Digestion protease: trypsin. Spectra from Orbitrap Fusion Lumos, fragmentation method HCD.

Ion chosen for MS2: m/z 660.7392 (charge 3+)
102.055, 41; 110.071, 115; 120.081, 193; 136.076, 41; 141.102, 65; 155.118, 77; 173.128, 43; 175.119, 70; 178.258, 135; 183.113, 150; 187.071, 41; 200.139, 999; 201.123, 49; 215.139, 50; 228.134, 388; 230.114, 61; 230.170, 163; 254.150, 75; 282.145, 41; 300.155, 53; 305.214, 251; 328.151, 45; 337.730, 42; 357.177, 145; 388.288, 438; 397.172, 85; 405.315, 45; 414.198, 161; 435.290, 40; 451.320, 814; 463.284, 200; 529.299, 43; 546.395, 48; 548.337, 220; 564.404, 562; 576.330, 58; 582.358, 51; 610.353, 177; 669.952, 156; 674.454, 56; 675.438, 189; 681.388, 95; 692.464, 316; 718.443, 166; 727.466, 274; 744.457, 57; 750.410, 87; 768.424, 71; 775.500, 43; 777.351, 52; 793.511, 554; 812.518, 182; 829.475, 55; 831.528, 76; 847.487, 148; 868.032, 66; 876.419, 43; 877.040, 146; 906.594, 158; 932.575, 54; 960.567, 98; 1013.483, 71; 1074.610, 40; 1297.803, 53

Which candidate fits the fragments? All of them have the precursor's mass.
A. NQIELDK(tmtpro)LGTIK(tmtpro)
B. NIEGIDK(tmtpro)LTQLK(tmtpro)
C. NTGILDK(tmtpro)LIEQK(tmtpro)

NIEGIDK(tmtpro)LTQLK(tmtpro), option B. Matched b and y ions stand at 2 for A, 13 for B and 1 for C.

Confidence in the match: 0.99
Peak annotations:
* 102.06 = imm. E
* 187.07 = internal EG
* 200.14 = a2+
* 215.14 = internal LT
* 228.13 = b2+
* 230.11 = internal TQ
* 282.15 = internal IEG-H2O
* 300.16 = internal IEG
* 305.21 = whole tag
* 357.18 = b3+
* 397.17 = b4-NH3+
* 414.20 = b4+
* 451.32 = y1+
* 529.30 = b7-NH3++
* 546.40 = y2-H2O+
* 548.34 = internal DK(tmtpro)
* 564.40 = y2+
* 669.95 = y6++
* 674.45 = y3-H2O+
* 675.44 = y3-NH3+
* 692.46 = y3+
* 718.44 = internal GIDK(tmtpro)
* 727.47 = y7++
* 775.50 = y4-H2O+
* 793.51 = y4+
* 812.52 = y9++
* 868.03 = y10-H2O++
* 877.04 = y10++
* 906.59 = y5+
* 1074.61 = b7+